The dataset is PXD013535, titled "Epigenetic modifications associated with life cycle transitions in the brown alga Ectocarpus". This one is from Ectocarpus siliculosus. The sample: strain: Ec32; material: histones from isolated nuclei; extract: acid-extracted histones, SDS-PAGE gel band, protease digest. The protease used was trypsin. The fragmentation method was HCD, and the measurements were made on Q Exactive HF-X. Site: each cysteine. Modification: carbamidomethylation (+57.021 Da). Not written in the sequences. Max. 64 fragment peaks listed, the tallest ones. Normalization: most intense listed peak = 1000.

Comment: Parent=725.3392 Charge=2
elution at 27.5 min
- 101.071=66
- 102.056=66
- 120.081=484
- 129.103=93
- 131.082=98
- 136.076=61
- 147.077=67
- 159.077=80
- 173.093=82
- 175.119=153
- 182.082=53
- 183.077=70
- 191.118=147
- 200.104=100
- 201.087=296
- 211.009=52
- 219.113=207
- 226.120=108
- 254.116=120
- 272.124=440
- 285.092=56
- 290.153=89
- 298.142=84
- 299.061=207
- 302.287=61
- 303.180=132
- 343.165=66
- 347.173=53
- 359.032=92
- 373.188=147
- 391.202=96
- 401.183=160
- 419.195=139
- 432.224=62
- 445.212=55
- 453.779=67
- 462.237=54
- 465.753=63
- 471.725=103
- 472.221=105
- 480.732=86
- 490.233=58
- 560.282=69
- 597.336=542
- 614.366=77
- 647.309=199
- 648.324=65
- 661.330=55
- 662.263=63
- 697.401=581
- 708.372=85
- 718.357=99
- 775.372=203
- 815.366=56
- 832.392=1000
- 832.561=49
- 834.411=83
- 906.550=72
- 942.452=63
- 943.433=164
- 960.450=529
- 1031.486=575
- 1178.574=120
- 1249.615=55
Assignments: 175.119 is y1, 303.180 is y2, 432.224 is y3, 560.282 is y4, 647.309 is y5, 718.357 is y6, 775.372 is y7, 832.392 is y8, 960.450 is y9, 480.732 is y9²⁺, 1031.486 is y10, 1178.574 is y11, 1249.615 is y12, 201.087 is b2, 272.124 is b3, 419.195 is b4, 490.233 is b5, 815.366 is y8-NH3, 942.452 is y9-H2O, 943.433 is y9-NH3, 471.725 is y9-H2O²⁺, 183.077 is b2-H2O, 254.116 is b3-H2O, 401.183 is b4-H2O, 472.221 is b5-H2O, 102.056 is a1, 173.093 is a2, 391.202 is a4, 462.237 is a5, 131.082 is internal AS-CO, 159.077 is internal AS, 191.118 is internal AF-CO, 200.104 is internal AQ, 219.113 is internal AF, 290.153 is internal AAF, 347.173 is internal FAQ, 101.071 is immonium Q, 120.081 is immonium F
Candidate: EAAFAQGGASQEQR
ID confidence: very strong
Chemical formula: C59H92N20O23
Error: -0.4 ppm
Share of listed intensity explained: 69%
Taxon: Ectocarpus siliculosus
Residues the ladder does not order: E1-A2